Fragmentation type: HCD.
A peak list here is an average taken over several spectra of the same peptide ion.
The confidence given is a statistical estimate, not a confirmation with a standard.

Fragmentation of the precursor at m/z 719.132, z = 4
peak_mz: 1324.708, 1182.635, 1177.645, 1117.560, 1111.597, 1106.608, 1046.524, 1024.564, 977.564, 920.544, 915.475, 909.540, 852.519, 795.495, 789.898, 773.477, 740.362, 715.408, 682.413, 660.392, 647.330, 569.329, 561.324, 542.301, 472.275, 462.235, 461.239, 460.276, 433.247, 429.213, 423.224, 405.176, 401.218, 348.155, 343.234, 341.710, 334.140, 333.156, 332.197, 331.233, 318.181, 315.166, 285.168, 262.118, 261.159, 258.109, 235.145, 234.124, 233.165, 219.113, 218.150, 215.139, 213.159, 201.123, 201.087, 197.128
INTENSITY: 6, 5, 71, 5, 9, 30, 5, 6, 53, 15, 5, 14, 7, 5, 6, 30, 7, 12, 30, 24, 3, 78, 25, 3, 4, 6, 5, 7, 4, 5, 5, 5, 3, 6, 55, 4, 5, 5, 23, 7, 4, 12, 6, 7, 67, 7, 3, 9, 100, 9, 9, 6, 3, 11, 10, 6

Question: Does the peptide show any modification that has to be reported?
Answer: Negative.

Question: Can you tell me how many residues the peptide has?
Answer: Number of residues: 27.

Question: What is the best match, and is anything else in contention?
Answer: SLNFATSDNRPLYVIASDGGLLPEPVK
P(correct): 99%

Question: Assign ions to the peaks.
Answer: 201.12 = b2+, 285.17 = y5++, 315.17 = b3+, 333.16 = int NFA, 341.71 = y6++, 343.23 = y3+, 423.22 = int PEPV, 462.24 = b4+, 472.28 = y4+, 569.33 = y5+, 682.41 = y6+, 740.36 = b13++, 789.90 = b14++, 795.50 = y7+, 852.52 = y8+, 909.54 = y9+, 1024.56 = y10+, 1111.60 = y11+, 1182.64 = y12+

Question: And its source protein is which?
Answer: Multicopper oxidase CueO (cueO, P36649), residues 243 to 269.

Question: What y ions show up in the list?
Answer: y3, y4, y5, y6, y7, y8, y9, y10, y11 and y12.

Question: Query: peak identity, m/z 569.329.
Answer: m/z 569.329 is y5+: the last 5 residues (PEPVK), charge 1+.

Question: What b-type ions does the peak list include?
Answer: b2, b3, b4, b13 and b14.